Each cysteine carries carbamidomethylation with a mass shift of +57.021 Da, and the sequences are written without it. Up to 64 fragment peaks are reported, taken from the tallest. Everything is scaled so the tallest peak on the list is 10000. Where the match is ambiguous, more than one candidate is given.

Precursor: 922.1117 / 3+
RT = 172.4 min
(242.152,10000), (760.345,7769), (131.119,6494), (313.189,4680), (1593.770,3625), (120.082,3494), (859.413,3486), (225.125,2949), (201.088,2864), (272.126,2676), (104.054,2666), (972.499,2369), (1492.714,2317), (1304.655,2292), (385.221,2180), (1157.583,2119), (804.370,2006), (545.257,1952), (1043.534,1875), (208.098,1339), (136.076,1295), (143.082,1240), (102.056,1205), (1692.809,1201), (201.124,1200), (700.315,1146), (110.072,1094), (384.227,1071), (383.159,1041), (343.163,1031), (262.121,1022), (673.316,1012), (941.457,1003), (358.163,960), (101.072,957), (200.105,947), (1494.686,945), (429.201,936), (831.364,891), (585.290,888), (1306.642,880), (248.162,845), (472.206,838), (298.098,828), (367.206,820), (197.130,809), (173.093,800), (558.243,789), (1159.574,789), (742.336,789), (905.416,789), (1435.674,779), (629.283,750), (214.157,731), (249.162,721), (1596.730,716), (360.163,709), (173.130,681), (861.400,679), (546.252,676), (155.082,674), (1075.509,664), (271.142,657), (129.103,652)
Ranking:
1) LQAAEAELDMVTGMFNALVSQCHTK (0.99)
Modified residues: only the fixed ones
Formula: C117H190N32O39S3
Bonds covered: 18 of 24
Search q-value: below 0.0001
Protein: Mitochondrial import inner membrane translocase subunit (TIM10, A0A1D8PLH1)
Residues: 17-41
Organism: Candida albicans
Measured neutral mass: 2763.313 Da
Matched peaks:
- 101.072: imm Q
- 102.056: imm E
- 104.054: imm M
- 110.072: imm H
- 120.082: imm F
- 129.103: y1-H2O
- 143.082: int(AA)
- 173.093: int(AE-CO)
- 173.130: int(VT-CO)
- 200.105: int(QA)
- 201.088: int(AE)
- 201.124: int(VT)
- 214.157: a2
- 225.125: b2-NH3
- 242.152: b2
- 248.162: y2
- 262.121: int(FN)
- 271.142: int(QAA)
- 272.126: int(AAE)
- 298.098: int(CH)
- 313.189: b3
- 343.163: int(AAEA)
- 358.163: int(ELD)
- 360.163: int(LDM)
- 367.206: y3-H2O
- 384.227: b4
- 385.221: y3
- 429.201: int(AELD)
- 545.257: y4
- 673.316: y5
- 742.336: y6-H2O
- 760.345: y6
- 859.413: y7
- 941.457: b9
- 972.499: y8
- 1043.534: y9
- 1157.583: y10
- 1304.655: y11
- 1435.674: y12
- 1492.714: y13
- 1593.770: y14
- 1692.809: y15

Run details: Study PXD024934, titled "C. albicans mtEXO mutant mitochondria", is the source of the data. Organism(s): Candida albicans. Conditions of this sample: material: isolated mitochondria; extract: FASP trypsin digest. Digestion was done with trypsin. Measured on LTQ Orbitrap Elite (HCD).